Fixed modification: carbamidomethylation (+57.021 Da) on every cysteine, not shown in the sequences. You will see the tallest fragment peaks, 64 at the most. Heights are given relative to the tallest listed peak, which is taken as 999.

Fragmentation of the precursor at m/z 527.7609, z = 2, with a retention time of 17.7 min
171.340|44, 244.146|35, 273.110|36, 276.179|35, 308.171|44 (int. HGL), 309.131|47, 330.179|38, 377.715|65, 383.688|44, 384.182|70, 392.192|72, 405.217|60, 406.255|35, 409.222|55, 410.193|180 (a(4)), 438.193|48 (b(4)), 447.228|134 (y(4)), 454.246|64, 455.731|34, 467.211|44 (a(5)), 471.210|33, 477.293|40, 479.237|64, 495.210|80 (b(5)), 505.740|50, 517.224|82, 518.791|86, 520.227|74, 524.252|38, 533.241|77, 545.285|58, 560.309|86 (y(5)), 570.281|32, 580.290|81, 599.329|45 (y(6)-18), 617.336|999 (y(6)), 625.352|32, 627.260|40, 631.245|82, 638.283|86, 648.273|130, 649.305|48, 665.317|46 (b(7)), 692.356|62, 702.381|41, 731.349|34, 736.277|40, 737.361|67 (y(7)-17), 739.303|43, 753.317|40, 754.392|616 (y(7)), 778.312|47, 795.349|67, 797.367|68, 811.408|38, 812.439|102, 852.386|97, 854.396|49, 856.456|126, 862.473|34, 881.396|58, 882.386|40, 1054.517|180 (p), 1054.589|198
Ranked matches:
- GGWHGLGNTR (confident, 99%)
Molecular formula: C45H67N17O13 | Theoretical neutral mass: 1053.5104 Da | Intensity explained: 46% | Bonds covered: 5 of 9 | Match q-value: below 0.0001 | Organism: Escherichia coli | Order not fixed by the main ion series: G1-W3, N8-R10

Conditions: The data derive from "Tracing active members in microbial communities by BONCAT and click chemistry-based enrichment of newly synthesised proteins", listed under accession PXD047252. Organisms in this study: Saccharomyces cerevisiae and Escherichia coli str. K-12 substr. W3110. The sample: extract: newly synthesised protein eluate (amino acid-blocked streptavidin beads). Peptides were generated by digestion with trypsin. The experiment used Bruker Daltonics timsTOF series as its mass spectrometer.